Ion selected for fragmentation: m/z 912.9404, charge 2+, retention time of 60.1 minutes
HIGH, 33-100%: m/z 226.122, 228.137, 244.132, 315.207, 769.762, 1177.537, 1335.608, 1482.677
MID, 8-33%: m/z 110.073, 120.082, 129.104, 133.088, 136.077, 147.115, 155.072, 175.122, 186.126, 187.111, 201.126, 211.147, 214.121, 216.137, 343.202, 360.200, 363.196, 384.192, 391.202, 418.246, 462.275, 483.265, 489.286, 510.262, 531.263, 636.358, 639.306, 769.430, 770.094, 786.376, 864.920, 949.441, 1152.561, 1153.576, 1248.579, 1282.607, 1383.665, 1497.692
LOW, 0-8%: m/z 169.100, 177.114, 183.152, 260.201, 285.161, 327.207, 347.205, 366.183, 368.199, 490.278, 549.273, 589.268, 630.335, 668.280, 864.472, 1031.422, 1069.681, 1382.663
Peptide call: VSGVFSAPMYFEFTDK
Confidence in the match: 99%
Other possibilities: none close
Mods: none; Molecular formula: C86H121N17O25S; Calculated monoisotopic mass: 1823.8440 Da; Explained intensity: 52%; Backbone bonds with an ion: 12 of 15; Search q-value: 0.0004; Organism: Carnobacterium maltaromaticum; Residues the ladder does not order: V1-S2, P8-M9, T14-D15
Peak identities: 120.082 is Imm-F; 129.104 is y1-H2O; 136.077 is Imm-Y; 147.115 is y1; 169.100 is b2-H2O; 187.111 is b2; 216.137 is a3; 226.122 is b3-H2O; 244.132 is b3; 315.207 is a4; 343.202 is b4; 363.196 is y3; 391.202 is SGVF internal; 510.262 is y4; 589.268 is y9^2; 630.335 is b7-H2O; 639.306 is y5; 668.280 is PMYFE internal; 786.376 is y6; 949.441 is y7; 1177.537 is y9; 1248.579 is y10; 1335.608 is y11; 1482.677 is y12

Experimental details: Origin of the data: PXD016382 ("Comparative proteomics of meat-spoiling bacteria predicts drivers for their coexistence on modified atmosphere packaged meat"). Sample details: material: bacterial cells; medium: meat simulation medium; time: exponential growth phase. Proteolysis was carried out with trypsin. Instrument: Q Exactive HF-X; fragmentation: HCD.